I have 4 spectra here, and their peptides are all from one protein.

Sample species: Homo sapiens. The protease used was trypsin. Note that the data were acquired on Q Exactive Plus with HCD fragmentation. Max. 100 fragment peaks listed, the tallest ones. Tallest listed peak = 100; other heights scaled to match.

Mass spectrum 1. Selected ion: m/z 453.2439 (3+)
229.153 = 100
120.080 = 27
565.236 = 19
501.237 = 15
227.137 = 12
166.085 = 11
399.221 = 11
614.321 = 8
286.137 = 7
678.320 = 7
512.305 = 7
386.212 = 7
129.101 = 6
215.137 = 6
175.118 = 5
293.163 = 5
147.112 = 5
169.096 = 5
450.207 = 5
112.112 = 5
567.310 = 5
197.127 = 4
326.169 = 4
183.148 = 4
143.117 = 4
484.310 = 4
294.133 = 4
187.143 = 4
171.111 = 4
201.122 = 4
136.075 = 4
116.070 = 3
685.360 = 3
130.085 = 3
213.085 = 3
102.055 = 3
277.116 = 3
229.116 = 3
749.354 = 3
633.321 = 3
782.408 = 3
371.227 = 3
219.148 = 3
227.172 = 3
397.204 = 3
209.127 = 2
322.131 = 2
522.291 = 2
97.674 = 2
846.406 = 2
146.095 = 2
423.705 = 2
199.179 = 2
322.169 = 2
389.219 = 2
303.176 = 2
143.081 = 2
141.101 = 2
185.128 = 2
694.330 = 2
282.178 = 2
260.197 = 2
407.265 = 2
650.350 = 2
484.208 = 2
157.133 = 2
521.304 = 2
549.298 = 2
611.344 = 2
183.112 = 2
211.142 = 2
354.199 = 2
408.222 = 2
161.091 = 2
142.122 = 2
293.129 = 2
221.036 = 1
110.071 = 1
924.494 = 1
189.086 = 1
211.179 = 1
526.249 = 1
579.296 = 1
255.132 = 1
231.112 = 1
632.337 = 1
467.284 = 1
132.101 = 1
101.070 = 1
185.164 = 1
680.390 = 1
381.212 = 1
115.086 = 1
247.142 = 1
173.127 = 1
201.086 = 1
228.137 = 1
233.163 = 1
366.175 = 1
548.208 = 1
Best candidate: IGLDLPALN[+0.9840]M[+15.9949]QR
Confidence: very strong
What each peak is: imm. Q 101.070 | a2 143.117 | b2 171.111 | y1 175.118 | y2 303.176 | a4 371.227 | b4-H2O 381.212 | y3-CH4SO 386.212 | b4 399.221 | y7++ 423.705 | y3 450.207 | a5 484.310 | y4-CH4SO 501.237 | b5 512.305 | y4-NH3 548.208 | y4 565.236 | y5-CH4SO 614.321 | y5 678.320 | b7 680.390 | y6-CH4SO 685.360 | y6 749.354 | y7-CH4SO 782.408 | y7 846.406

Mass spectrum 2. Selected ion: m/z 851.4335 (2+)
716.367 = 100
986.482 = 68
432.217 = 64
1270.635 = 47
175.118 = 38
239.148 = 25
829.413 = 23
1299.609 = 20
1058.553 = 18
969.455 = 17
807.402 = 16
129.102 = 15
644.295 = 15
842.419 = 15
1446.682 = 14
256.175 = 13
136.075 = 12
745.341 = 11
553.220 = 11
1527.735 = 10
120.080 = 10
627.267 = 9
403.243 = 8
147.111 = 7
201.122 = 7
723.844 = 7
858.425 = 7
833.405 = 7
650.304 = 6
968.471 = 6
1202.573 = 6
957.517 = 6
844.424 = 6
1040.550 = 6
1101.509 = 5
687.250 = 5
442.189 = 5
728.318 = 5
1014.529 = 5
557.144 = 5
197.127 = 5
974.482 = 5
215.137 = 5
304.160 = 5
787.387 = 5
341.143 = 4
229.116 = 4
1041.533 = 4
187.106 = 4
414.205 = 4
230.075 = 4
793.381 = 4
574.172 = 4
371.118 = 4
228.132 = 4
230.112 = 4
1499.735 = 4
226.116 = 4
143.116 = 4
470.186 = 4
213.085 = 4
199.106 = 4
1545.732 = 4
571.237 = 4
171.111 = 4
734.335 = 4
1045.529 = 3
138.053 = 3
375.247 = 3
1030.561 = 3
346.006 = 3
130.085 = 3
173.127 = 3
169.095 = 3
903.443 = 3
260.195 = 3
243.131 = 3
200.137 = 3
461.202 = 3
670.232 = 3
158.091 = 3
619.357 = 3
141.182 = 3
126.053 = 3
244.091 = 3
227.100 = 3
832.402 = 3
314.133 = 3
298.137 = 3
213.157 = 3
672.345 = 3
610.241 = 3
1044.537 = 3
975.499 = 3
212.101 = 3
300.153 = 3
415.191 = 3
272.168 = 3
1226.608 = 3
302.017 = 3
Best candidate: VRFPTDQLTPDQER
Confidence: very strong
What each peak is: imm. F 120.080 | y1-NH3 158.091 | internal-PT-CO 171.111 | y1 175.118 | internal-LT-H2O 197.127 | internal-PT 199.106 | internal-PD 213.085 | internal-LT 215.137 | b2-NH3 239.148 | internal-DQ 244.091 | b2 256.175 | y2 304.160 | internal-PTD 314.133 | internal-PDQ 341.143 | a3 375.247 | b3 403.243 | y3-H2O 414.205 | y3-NH3 415.191 | y3 432.217 | internal-PTDQ 442.189 | internal-FPTD 461.202 | internal-PDQE 470.186 | y5-NH3 627.267 | y5 644.295 | y11++ 650.304 | b6 716.367 | y12++ 723.844 | y6-NH3 728.318 | y6 745.341 | y13-NH3++ 793.381 | precursor-H2O++ 842.419 | b7 844.424 | y7 858.425 | b8 957.517 | y8-H2O 968.471 | y8-NH3 969.455 | y8 986.482 | a9 1030.561 | b9-H2O 1040.550 | b9-NH3 1041.533 | b9 1058.553 | y9 1101.509 | b11 1270.635 | y11 1299.609 | y12 1446.682 | a13 1499.735 | b13 1527.735

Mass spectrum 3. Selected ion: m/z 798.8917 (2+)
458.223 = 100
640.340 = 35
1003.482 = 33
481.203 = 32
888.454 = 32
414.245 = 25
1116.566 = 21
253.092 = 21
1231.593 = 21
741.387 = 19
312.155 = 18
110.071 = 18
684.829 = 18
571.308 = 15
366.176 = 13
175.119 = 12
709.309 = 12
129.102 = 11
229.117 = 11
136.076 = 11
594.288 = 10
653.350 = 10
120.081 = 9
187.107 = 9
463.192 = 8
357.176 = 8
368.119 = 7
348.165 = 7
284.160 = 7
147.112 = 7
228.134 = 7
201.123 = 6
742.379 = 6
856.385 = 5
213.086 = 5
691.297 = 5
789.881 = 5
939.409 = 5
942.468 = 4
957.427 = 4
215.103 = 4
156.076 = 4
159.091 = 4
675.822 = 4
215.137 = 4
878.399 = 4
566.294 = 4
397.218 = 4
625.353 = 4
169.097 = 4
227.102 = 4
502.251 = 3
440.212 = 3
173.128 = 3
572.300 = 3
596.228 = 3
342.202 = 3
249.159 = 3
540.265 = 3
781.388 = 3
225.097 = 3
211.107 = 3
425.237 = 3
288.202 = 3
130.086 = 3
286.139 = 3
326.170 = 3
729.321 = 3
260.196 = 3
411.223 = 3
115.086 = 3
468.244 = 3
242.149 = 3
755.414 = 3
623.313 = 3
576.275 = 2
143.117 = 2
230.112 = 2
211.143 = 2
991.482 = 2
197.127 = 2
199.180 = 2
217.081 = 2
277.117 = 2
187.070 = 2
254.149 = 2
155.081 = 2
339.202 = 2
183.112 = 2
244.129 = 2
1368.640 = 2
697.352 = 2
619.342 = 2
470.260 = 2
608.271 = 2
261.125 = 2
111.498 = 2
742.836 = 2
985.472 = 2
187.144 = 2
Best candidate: LDHDLDFTPEPAAR
Confidence: strong
What each peak is: imm. H 110.071 | imm. F 120.081 | internal-PA 169.097 | y1 175.119 | a2 201.123 | b2-H2O 211.107 | internal-DH-CO 225.097 | internal-PE 227.102 | b2 229.117 | internal-DH 253.092 | b3-H2O 348.165 | b3 366.176 | internal-DHD 368.119 | y4-NH3 397.218 | y4 414.245 | b4-H2O 463.192 | b4 481.203 | a5 566.294 | b5-H2O 576.275 | b5 594.288 | y6-NH3 623.313 | y6 640.340 | y12-H2O++ 675.822 | y12++ 684.829 | b6-H2O 691.297 | b6 709.309 | y7 741.387 | precursor-H2O++ 789.881 | b7 856.385 | y8 888.454 | b8 957.427 | y9-H2O 985.472 | y9 1003.482 | y10 1116.566 | y11 1231.593 | y12 1368.640

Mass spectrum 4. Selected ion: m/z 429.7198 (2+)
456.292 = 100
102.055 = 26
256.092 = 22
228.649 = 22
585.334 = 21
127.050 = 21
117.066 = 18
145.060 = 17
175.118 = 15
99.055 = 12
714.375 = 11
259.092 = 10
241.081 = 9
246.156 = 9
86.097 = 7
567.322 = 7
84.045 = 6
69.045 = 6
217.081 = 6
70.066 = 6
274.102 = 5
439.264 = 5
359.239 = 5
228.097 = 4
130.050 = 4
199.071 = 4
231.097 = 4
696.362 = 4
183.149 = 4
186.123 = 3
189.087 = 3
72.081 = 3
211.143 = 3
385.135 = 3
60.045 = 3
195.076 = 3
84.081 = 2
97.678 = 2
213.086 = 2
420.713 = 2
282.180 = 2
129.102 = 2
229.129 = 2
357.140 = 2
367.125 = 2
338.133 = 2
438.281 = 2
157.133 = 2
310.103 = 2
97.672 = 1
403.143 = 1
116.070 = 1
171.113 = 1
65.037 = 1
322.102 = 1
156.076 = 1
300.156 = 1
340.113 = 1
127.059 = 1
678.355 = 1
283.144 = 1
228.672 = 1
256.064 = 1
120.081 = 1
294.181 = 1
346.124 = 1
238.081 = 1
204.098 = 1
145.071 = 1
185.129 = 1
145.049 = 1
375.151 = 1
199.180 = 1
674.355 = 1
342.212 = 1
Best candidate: GSEEPLAR
Confidence: very strong
What each peak is: imm. S 60.045 | imm. P 70.066 | imm. E-H2O 84.045 | imm. L/I 86.097 | imm. E 102.055 | a2 117.066 | b2-H2O 127.050 | b2 145.060 | internal-LA-CO 157.133 | y1 175.118 | internal-PL-CO 183.149 | internal-LA 185.129 | internal-SE-CO 189.087 | internal-SE-H2O 199.071 | internal-PL 211.143 | internal-SE 217.081 | y4++ 228.649 | y2-NH3 229.129 | internal-EE-CO 231.097 | internal-EE-H2O 241.081 | y2 246.156 | b3-H2O 256.092 | internal-EE 259.092 | b3 274.102 | internal-PLA 282.180 | y3-NH3 342.212 | internal-SEE 346.124 | y3 359.239 | a4 375.151 | b4-H2O 385.135 | b4 403.143 | precursor-H2O++ 420.713 | y4-H2O 438.281 | y4-NH3 439.264 | y4 456.292 | y5-H2O 567.322 | y5 585.334 | y6-H2O 696.362 | y6 714.375

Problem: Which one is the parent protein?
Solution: Myeloperoxidase (MPO, P05164).

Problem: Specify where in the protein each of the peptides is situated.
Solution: VRFPTDQLTPDQER (235-248), LDHDLDFTPEPAAR (259-272), GSEEPLAR (344-351), IGLDLPALNMQR (579-590).

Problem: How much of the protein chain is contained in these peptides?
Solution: 6% of the protein: 48 of 745 residues.